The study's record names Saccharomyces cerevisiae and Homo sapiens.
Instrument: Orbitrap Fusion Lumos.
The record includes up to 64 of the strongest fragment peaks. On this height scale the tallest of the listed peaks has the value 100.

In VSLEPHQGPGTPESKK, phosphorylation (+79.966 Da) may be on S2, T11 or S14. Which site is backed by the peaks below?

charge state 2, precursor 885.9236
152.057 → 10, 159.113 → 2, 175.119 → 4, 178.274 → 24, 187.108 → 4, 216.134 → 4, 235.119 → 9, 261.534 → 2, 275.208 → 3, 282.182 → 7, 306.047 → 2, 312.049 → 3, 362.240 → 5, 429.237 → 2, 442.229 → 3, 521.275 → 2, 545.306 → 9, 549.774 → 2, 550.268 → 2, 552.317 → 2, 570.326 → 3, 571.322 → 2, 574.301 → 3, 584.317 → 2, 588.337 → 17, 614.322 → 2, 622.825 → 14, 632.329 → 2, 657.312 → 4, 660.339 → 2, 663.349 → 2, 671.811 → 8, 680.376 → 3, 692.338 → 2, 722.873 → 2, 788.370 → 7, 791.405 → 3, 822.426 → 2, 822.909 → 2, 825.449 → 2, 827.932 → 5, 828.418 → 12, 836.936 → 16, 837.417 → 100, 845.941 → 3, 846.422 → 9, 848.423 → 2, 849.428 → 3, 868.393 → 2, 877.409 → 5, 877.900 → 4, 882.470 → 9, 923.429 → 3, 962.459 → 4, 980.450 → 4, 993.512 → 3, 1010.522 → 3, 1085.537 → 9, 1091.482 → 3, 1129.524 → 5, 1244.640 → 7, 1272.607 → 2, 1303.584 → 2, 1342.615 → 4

Ion evidence (y3 at 362.240 and y5 at 588.337) fits T11, not S14. y12^2 at 671.811, y9 at 980.450 and y12 at 1342.615 can be explained by T11 but not by S2. The modification is assigned to T11: VSLEPHQGPGT(ph)PESKK.

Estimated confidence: 99%
Annotation: y2 at 275.208; y3 at 362.240; y5 at 588.337; y8 at 923.429; y9 at 980.450; y12 at 1342.615; y12^2 at 671.811; b2 at 187.108; b4 at 429.237; b6 at 663.349; b7 at 791.405; b8 at 848.423; y5-H2O at 570.326; y8-H3PO4 at 825.449; y9-H3PO4 at 882.470; y10-H3PO4 at 1010.522; y10-NH3 at 1091.482; y11-H3PO4^2 at 574.301; y12-H3PO4 at 1244.640; y12-H3PO4^2 at 622.825; b3-H2O at 282.182; b11-H3PO4 at 1085.537; a2 at 159.113; parent-H3PO4^2 at 836.936; parent-NH3^2 at 877.409; int(PESK) at 442.229; y5-H2O iso1 at 571.322; parent-NH3^2 iso1 at 877.900